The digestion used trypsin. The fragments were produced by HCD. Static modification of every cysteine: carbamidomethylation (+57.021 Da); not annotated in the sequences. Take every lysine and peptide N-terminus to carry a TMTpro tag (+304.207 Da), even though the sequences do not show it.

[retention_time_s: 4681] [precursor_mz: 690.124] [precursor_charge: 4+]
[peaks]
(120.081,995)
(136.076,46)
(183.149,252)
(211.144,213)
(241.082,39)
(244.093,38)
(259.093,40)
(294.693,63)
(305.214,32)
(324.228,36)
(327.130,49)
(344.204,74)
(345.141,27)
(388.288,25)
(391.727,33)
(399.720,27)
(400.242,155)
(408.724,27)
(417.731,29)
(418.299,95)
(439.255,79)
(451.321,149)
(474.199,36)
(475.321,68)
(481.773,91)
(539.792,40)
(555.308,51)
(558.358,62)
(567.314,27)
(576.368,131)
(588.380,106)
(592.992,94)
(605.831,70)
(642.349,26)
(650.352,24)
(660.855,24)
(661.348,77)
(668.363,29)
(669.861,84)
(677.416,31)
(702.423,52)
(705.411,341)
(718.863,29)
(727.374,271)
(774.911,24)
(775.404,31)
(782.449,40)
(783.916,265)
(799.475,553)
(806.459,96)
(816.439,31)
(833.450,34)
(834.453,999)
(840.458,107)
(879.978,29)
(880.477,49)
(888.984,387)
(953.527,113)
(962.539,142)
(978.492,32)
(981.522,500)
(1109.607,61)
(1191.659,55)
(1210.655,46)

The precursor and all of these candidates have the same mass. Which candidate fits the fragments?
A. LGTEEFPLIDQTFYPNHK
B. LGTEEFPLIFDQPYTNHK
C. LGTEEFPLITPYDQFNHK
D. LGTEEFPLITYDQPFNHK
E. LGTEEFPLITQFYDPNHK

It's A: LGTEEFPLIDQTFYPNHK.

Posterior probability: 0.99
Ions assigned:
120.081	immonium F
136.076	immonium Y
183.149	int PL-CO
211.144	int PL
241.082	int EE-H2O
244.093	int DQ
259.093	int EE
294.693	y2++
305.214	intact tag
324.228	int PLI
327.130	int DQT-H2O
345.141	int DQT
391.727	y4-NH3++
400.242	y4++
418.299	b1
439.255	int PLID
451.321	y1
475.321	b2
481.773	y5++
555.308	y6++
558.358	b3-H2O
567.314	int PLIDQ
576.368	b3
588.380	y2
592.992	y12+++
605.831	y7++
660.855	y8-H2O++
661.348	y8-NH3++
668.363	int PLIDQT
669.861	y8++
677.416	a4
702.423	y3
705.411	b4
718.863	y9-NH3++
727.374	y9++
774.911	y10-H2O++
775.404	y10-NH3++
782.449	y4-NH3
783.916	y10++
799.475	y4
806.459	a5
816.439	b5-H2O
834.453	b5
840.458	y11++
879.978	y12-H2O++
880.477	y12-NH3++
888.984	y12++
953.527	a6
962.539	y5
981.522	b6
1109.607	y6
1191.659	b8
1210.655	y7